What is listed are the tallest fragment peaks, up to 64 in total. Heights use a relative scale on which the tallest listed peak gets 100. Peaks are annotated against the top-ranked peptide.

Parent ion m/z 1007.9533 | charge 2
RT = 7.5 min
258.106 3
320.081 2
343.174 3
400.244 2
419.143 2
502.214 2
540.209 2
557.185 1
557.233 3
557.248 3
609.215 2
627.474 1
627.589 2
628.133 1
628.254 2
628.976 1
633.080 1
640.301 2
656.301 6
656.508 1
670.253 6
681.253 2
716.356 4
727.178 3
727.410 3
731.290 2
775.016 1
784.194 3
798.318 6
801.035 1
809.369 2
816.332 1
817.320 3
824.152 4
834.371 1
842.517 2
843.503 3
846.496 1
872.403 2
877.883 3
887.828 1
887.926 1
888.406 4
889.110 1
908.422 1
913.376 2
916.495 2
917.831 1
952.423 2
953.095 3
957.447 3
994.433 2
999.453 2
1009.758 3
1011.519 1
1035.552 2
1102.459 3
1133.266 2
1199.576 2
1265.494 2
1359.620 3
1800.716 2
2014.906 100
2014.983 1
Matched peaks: y6 (716.356); y11 (1199.576); y12 (1359.620); b5 (557.233); b6 (656.301); b7 (816.332); b8 (913.376); b5-NH3 (540.209); b7-H2O (798.318); a3 (343.174); p-NH3 2+ (999.453); p (2014.906)
Candidates, best first:
1) NQQEGVC(cam)PEGSID(cam)NSPVK, 35%
Neutral mass: 2013.892 Da

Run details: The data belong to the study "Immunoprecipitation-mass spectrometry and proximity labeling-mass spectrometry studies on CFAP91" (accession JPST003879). The biological material was derived from Mus musculus. Sample details: method: nanoLC-MS/MS, timsTOF Pro. Enzyme used for proteolysis: trypsin.